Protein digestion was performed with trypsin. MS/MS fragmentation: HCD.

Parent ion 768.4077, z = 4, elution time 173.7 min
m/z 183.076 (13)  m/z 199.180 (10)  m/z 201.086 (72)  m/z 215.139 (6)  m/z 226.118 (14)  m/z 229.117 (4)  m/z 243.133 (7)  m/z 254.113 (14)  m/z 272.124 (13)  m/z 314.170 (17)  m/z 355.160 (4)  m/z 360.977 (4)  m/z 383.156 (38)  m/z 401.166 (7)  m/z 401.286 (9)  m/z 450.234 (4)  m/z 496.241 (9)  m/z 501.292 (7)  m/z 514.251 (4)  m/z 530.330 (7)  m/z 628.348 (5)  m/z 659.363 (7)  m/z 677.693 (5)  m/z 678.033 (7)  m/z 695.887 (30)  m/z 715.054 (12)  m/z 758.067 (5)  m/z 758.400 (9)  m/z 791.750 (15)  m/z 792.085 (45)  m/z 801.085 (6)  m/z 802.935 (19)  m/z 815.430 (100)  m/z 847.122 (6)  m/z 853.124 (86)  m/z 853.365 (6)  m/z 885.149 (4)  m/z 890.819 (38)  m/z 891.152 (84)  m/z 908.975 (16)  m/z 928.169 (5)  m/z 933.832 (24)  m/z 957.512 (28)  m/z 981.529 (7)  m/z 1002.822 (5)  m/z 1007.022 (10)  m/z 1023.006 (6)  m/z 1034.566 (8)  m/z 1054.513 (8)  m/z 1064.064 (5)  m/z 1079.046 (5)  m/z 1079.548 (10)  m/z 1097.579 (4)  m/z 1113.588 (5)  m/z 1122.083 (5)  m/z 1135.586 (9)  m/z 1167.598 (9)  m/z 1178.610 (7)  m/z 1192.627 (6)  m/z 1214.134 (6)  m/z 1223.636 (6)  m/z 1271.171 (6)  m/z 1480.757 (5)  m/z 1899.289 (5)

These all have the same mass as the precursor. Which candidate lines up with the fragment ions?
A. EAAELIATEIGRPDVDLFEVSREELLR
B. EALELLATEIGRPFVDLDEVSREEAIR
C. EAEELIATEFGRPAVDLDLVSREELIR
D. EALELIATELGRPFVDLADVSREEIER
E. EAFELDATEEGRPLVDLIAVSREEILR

Final answer: A, EAAELIATEIGRPDVDLFEVSREELLR.

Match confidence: confident, 99%
Fragment annotation: b2-H2O = 183.076 | b2 = 201.086 | internal EL-CO = 215.139 | internal DL = 229.117 | internal EL = 243.133 | b3-H2O = 254.113 | b3 = 272.124 | internal AEL = 314.170 | b4-H2O = 383.156 | b4 = 401.166 | y3 = 401.286 | b5-H2O = 496.241 | y8^2 = 501.292 | b5 = 514.251 | y4 = 530.330 | y11^2 = 695.887 | y18^3 = 715.054 | y19^3 = 758.067 | y19^3 iso1 = 758.400 | y20^3 = 791.750 | y13^2 = 802.935 | y21^3 = 815.430 | y22^3 = 853.124 | y23^3 = 890.819 | y23^3 iso1 = 891.152 | y15^2 = 908.975 | y24^3 = 933.832 | y25^3 = 957.512 | y17-NH3^2 = 1007.022 | y9-NH3 = 1113.588 | y20-NH3^2 = 1178.610 | y21-NH3^2 = 1214.134